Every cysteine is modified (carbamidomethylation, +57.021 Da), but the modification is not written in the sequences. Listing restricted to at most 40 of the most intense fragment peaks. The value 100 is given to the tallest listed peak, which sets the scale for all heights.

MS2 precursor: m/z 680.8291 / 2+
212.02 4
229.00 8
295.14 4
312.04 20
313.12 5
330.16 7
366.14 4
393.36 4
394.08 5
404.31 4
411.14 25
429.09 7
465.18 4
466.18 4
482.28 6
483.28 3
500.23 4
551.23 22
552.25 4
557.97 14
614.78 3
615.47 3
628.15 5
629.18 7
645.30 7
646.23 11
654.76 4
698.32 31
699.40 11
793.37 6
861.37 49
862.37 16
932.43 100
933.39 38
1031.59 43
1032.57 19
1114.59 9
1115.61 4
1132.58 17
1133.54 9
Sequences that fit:
#1 NNTVAYFFQEK [firm, 99%]
Monoisotopic mass: 1359.6459 Da
Stretches of unproven order: Q9-K11
Annotated peaks:
212.02 4 b2-NH3
229.00 8 b2
295.14 4 ?
312.04 20 b3-H2O
313.12 5 ?
330.16 7 b3
366.14 4 ?
393.36 4 ?
394.08 5 ?
404.31 4 y3
411.14 25 b4-H2O
429.09 7 b4
465.18 4 ?
466.18 4 ?
482.28 6 b5-H2O
483.28 3 ?
500.23 4 b5
551.23 22 y4
552.25 4 y4 iso1
557.97 14 y9-H2O 2+
614.78 3 y10-H2O 2+
615.47 3 ?
628.15 5 ?
629.18 7 ?
645.30 7 b6-H2O
646.23 11 b6-NH3
654.76 4 ?
698.32 31 y5
699.40 11 y5 iso1
793.37 6 b7-NH3
861.37 49 y6
862.37 16 y6 iso1
932.43 100 y7
933.39 38 y7 iso1
1031.59 43 y8
1032.57 19 y8 iso1
1114.59 9 y9-H2O
1115.61 4 ?
1132.58 17 y9
1133.54 9 y9 iso1

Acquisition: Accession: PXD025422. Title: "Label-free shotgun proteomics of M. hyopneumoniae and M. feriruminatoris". Organisms in this study: Mesomycoplasma hyopneumoniae 232 and Mycoplasma feriruminatoris. For digestion, trypsin was used. MS/MS on LTQ Orbitrap Velos, fragmentation by CID. MS2 resolution: low (0.5 m/z tolerance).